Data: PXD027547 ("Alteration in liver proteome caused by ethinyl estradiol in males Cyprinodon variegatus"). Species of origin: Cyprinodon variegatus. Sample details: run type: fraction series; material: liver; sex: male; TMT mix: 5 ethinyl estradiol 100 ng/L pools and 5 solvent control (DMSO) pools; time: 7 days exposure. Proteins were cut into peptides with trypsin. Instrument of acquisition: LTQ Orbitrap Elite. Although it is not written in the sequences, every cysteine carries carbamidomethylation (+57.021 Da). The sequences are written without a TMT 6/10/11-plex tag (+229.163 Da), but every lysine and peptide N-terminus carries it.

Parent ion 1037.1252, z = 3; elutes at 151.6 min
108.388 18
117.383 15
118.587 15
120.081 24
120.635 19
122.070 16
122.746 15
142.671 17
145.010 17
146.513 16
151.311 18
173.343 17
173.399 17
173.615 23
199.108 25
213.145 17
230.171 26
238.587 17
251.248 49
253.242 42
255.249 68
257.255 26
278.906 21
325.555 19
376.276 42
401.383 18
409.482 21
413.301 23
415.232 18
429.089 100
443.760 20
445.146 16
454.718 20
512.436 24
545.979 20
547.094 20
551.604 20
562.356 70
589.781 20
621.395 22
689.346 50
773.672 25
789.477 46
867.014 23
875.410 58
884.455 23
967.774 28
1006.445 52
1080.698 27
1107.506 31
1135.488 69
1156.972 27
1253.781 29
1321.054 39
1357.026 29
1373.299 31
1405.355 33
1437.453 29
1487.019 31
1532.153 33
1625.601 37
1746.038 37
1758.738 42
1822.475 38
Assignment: ACLDEGMEPTCFESSDDM[+15.9949]GGLWK (confidence 90%)
Mods: oxidation on M18 | Elemental formula: C125[13C]8H203N29[15N]2O46S4 | Theoretical neutral mass: 3108.3590 Da | Mass error: -1.7 ppm | Intensity explained: 25% | Species: Cyprinodon variegatus | Measured neutral mass: 3108.354 Da | Order not shown by the fragments: A1-D4, E5-G6, P9-M18, G19-L21
Fragment matches:
108.388 18 ?
117.383 15 ?
118.587 15 ?
120.081 24 imm. F
120.635 19 ?
122.070 16 ?
122.746 15 ?
142.671 17 ?
145.010 17 ?
146.513 16 ?
151.311 18 ?
173.343 17 ?
173.399 17 ?
173.615 23 ?
199.108 25 ?
213.145 17 ?
230.171 26 intact tag
238.587 17 ?
251.248 49 ?
253.242 42 ?
255.249 68 ?
257.255 26 ?
278.906 21 ?
325.555 19 ?
376.276 42 y1
401.383 18 ?
409.482 21 ?
413.301 23 ?
415.232 18 ?
429.089 100 ?
443.760 20 ?
445.146 16 ?
454.718 20 ?
512.436 24 ?
545.979 20 ?
547.094 20 ?
551.604 20 ?
562.356 70 y2
589.781 20 ?
621.395 22 ?
689.346 50 b4
773.672 25 ?
789.477 46 y5
867.014 23 ?
875.410 58 b6
884.455 23 ?
967.774 28 ?
1006.445 52 b7
1080.698 27 ?
1107.506 31 ?
1135.488 69 b8
1156.972 27 ?
1253.781 29 ?
1321.054 39 ?
1357.026 29 ?
1373.299 31 ?
1405.355 33 ?
1437.453 29 ?
1487.019 31 ?
1532.153 33 ?
1625.601 37 ?
1746.038 37 ?
1758.738 42 y13-H2O
1822.475 38 ?